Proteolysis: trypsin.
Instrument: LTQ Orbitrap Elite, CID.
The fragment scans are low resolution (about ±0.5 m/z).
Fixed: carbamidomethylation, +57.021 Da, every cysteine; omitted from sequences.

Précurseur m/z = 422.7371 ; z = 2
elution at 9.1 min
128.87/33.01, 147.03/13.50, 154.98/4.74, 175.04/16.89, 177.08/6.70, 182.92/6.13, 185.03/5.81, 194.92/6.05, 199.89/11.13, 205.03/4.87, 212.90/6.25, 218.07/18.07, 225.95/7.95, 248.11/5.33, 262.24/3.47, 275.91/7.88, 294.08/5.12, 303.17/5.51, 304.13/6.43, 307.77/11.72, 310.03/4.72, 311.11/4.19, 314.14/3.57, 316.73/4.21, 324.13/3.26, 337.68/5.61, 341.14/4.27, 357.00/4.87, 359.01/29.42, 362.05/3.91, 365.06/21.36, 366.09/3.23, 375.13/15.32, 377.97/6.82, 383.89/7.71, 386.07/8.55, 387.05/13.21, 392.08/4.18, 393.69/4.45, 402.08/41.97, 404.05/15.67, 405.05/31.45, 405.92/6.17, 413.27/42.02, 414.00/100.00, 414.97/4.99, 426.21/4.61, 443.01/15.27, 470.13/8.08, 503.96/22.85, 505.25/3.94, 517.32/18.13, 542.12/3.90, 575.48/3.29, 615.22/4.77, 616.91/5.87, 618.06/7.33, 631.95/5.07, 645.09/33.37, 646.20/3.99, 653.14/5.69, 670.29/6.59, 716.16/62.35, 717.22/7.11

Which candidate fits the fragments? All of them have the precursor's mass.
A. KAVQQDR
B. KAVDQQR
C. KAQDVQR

Answer: C
Matches (b and y ions) = 6 for A, 9 for B and 11 for C.

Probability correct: 0.99
Matched peaks:
414.00  precursor-H2O^2
716.16  y6
402.08  y3
645.09  y5
359.01  y6^2
517.32  y4
175.04  y1
443.01  b4
199.89  b2
717.22  y6+i
670.29  b6
182.92  b2-NH3
653.14  b6-NH3
303.17  y2
310.03  b3-H2O
646.20  y5+i
542.12  b5